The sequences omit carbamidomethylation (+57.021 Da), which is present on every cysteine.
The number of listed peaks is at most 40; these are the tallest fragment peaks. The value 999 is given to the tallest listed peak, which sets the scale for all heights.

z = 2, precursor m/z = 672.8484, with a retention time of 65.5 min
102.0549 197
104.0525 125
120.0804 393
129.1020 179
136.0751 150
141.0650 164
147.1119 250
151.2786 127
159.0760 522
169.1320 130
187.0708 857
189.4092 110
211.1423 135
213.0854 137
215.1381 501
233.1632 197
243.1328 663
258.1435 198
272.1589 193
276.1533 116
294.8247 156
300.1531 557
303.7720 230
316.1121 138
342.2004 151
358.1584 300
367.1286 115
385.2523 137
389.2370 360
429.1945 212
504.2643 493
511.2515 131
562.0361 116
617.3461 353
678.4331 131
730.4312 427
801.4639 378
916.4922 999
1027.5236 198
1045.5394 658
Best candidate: GELEDALIDLEK
Probability: 0.99
Elemental formula: C58H97N13O23 | Calculated monoisotopic mass: 1343.6820 Da | Intensity explained: 77% | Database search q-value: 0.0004 | Protein: Myosin heavy chain, striated muscle-like isoform X1 (LOC116299520, A0A6P8IE54) | Residues whose order the peaks leave open: G1-E2
Peak assignments: 102.0549 = imm E, 129.1020 = y1-H2O, 147.1119 = y1, 159.0760 = a2, 187.0708 = b2, 215.1381 = int. EL-CO, 243.1328 = int. EL, 258.1435 = y2-H2O, 272.1589 = a3, 276.1533 = y2, 300.1531 = b3, 316.1121 = int. EDA, 342.2004 = int. LID, 358.1584 = int. LED, 389.2370 = y3, 429.1945 = b4, 504.2643 = y4, 617.3461 = y5, 730.4312 = y6, 801.4639 = y7, 916.4922 = y8, 1027.5236 = y9-H2O, 1045.5394 = y9

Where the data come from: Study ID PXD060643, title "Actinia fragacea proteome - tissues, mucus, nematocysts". The specimen is from Actinia fragacea. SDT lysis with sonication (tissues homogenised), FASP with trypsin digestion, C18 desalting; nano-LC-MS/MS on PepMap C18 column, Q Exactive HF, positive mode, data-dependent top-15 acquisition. The proteins underwent trypsin digestion. What were the spectra measured on? Q Exactive HF.